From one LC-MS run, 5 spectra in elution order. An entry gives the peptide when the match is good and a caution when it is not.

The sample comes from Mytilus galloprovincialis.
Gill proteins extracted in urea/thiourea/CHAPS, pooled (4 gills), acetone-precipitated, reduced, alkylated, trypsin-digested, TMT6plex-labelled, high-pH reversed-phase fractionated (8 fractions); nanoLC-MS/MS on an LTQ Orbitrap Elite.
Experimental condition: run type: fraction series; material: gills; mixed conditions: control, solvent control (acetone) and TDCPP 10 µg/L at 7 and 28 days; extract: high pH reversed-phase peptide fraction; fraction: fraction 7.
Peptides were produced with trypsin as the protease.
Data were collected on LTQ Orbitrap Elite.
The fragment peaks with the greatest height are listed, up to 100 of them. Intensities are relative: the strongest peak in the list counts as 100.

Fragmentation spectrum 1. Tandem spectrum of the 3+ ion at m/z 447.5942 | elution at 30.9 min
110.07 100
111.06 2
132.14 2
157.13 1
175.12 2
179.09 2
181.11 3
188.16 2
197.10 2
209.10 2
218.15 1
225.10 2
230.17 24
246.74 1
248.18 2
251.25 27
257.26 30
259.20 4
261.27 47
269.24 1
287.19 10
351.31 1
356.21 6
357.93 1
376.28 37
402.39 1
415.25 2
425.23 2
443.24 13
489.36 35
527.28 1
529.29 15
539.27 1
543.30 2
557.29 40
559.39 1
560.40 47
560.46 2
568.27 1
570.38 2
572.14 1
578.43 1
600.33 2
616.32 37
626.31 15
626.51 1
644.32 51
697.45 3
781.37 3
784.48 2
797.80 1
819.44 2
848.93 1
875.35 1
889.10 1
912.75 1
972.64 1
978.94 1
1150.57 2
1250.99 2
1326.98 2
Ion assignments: 376.28 y1 +K[+229.1629]; 489.36 y2 +I; 560.40 y3 +A; 697.45 y4 +H; 784.48 y5 +S; 287.19 b1 +[+229.1629]-G; 356.21 b2 +S[-18.0106]; 443.24 b3 +S; 557.29 b4 +N; 644.32 b5 +S; 781.37 b6 +H; 425.23 b3-H2O; 539.27 b4-H2O; 626.31 b5-H2O; 259.20 a1; 415.25 a3; 529.29 a4; 616.32 a5; 181.11 internal HA-CO; 197.10 internal SH-CO; 209.10 internal HA; 225.10 internal SH; 110.07 immonium H; 230.17 whole tag
Assignment: [+229.1629]-GS[-18.0106]SNSHAIK[+229.1629], fair, 75%; [+229.1629]-GSS[-18.0106]NSHAIK[+229.1629], speculative, 15%
Positional isomers that this scan does not fully resolve.

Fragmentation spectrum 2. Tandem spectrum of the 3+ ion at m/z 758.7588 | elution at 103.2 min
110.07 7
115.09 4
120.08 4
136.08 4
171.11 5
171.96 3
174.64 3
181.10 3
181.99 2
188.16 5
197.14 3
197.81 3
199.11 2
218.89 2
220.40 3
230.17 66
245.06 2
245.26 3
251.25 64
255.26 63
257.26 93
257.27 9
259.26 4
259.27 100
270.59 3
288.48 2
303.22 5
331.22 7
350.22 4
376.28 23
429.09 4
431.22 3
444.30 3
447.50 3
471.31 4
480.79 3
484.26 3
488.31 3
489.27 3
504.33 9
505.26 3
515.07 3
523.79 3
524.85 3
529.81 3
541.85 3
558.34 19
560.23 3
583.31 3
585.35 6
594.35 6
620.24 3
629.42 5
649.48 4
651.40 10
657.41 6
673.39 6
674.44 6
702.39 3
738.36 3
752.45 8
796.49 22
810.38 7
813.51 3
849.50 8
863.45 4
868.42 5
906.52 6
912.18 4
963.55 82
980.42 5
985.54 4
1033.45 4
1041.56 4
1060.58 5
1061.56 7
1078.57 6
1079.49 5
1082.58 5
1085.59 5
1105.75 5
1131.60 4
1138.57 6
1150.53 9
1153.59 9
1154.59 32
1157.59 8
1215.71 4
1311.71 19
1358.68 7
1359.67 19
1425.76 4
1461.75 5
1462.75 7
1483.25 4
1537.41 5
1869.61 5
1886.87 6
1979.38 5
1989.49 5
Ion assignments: 376.28 y1 +K[+229.1629]; 504.33 y2 +Q; 651.40 y3 +F; 752.45 y4 +T; 849.50 y5 +P; 906.52 y6 +G; 963.55 y7 +G; 1078.57 y8 +N[+0.9840]; 1461.75 y12; 331.22 b1 +[+229.1629]-T; 444.30 b2 +I; 558.34 b3 +N; 657.41 b4 +V; 813.51 b5 +R; 1311.71 b10; 1425.76 b12 +GG; 1061.56 y8-NH3; 796.49 b5-NH3; 303.22 a1; 629.42 a4; 120.08 immonium F; 230.17 whole tag; 1462.75 y12 isotope
Assignment: [+229.1629]-TINVRPTANN[+0.9840]GGPTFQK[+229.1629], firm, 98%

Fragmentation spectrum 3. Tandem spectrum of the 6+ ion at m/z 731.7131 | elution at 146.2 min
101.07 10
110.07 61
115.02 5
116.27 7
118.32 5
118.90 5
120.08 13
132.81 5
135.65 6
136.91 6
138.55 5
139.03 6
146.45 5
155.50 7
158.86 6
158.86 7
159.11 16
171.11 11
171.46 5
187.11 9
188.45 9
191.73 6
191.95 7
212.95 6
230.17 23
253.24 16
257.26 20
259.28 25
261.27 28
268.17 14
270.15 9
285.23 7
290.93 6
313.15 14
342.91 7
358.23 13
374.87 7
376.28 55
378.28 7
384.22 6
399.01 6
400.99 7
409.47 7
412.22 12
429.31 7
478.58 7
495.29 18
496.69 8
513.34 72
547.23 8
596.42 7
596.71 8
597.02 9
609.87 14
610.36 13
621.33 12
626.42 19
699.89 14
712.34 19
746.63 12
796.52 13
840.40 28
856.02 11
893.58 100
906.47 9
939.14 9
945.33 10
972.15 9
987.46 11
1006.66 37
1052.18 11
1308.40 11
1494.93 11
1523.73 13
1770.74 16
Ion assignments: 376.28 y1 +K[+229.1629]; 513.34 y2 +H; 626.42 y3 +I; 796.52 y5 +GL; 893.58 y6 +P; 1006.66 y7 +L; 358.23 b1 +[+229.1629]-Q; 495.29 b2 +H; 712.34 b4 +GC[+57.0215]; 840.40 b5 +Q; 987.46 b6 +F; 159.11 internal SV-CO; 171.11 internal GL; 187.11 internal SV; 268.17 internal LPG; 313.15 internal PTN; 412.22 internal VPTN; 101.07 immonium Q; 110.07 immonium H; 120.08 immonium F; 230.17 whole tag
Assignment: [+229.1629]-QHGC[+57.0215]QFTSVVPTNVYGPHDNFNLEDGHVLPGLIHK[+229.1629], good, 90%

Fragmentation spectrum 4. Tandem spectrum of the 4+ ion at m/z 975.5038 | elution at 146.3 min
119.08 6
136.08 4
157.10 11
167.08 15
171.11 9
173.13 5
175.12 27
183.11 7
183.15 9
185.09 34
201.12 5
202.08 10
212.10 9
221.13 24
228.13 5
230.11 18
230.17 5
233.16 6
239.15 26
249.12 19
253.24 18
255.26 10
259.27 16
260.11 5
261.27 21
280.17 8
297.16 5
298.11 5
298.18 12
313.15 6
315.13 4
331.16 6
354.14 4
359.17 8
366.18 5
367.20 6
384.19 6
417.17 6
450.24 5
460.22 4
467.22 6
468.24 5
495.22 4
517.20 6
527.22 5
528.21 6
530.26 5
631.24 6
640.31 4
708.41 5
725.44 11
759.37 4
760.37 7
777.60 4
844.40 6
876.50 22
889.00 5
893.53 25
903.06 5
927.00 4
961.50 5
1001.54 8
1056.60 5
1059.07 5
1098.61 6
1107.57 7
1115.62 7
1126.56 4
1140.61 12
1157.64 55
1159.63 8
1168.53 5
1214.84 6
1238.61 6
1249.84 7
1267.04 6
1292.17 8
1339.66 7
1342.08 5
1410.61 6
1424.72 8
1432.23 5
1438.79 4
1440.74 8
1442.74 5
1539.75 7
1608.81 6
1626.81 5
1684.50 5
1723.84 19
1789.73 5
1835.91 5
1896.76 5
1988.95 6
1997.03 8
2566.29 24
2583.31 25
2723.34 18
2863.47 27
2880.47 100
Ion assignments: 175.12 y1 +R; 725.44 y6; 893.53 y8 +PA; 1056.60 y9 +Y; 1157.64 y10 +T; 2583.31 y21; 1292.17 y21++; 2880.47 y24 +PSI; 1440.74 y24++; 171.11 b2 +LG; 228.13 b3 +G; 530.26 b6 +SNT; 759.37 b8 +QT; 708.41 y6-NH3; 876.50 y8-NH3; 1140.61 y10-NH3; 2566.29 y21-NH3; 2863.47 y24-NH3; 1432.23 y24-NH3++; 297.16 b4-H2O; 640.31 b7-H2O; 202.08 internal GGS; 280.17 internal LPS-H2O; 298.18 internal LPS; 313.15 internal TQT-H2O; 331.16 internal TQT; 450.24 internal PAPSP; 136.08 immonium Y; 230.17 whole tag
Assignment: LGGSNTQTFLPSISTMQASYK[+229.1629]ANDTYPAPSPLRR, good, 90%

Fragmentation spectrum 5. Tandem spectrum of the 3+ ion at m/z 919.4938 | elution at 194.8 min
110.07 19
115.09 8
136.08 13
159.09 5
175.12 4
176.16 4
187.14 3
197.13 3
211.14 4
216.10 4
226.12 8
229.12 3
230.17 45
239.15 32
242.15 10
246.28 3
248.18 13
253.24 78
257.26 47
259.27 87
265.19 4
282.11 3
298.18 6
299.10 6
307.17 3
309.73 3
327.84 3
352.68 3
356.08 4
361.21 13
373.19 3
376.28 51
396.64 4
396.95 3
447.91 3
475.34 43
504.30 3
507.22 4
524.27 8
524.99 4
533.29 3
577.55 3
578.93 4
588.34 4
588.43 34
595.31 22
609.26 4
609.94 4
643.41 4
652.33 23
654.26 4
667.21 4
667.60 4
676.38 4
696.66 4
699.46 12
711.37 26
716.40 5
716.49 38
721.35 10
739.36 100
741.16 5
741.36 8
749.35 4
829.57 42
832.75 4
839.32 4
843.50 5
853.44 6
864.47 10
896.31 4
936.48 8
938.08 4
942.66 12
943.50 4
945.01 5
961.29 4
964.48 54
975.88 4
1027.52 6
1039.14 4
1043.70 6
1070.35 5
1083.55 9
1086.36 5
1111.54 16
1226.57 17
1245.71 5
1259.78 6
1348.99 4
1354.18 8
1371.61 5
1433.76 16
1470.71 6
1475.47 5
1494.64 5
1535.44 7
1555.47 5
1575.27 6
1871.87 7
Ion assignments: 376.28 y1 +K[+229.1629]; 475.34 y2 +V; 588.43 y3 +L; 716.49 y4 +Q; 829.57 y5 +L; 942.66 y6 +I; 1043.70 y7 +T; 1259.78 y9 +N[+0.9840]T; 361.21 b1 +[+229.1629]-M; 524.27 b2 +Y; 595.31 b3 +A; 652.33 b4 +G; 739.36 b5 +S; 964.48 b7 +PQ; 1111.54 b8 +F; 699.46 y4-NH3; 721.35 b5-H2O; 711.37 a5; 936.48 a7; 1083.55 a8; 216.10 internal AGS; 226.12 internal PQ; 242.15 internal LQ; 373.19 internal PQF; 136.08 immonium Y; 230.17 whole tag
Assignment: [+229.1629]-MYAGSPQFNGSGAN[+0.9840]TTILQLVK[+229.1629], tentative, 50%; [+229.1629]-MYAGSPQFN[+0.9840]GSGANTTILQLVK[+229.1629], tentative, 40%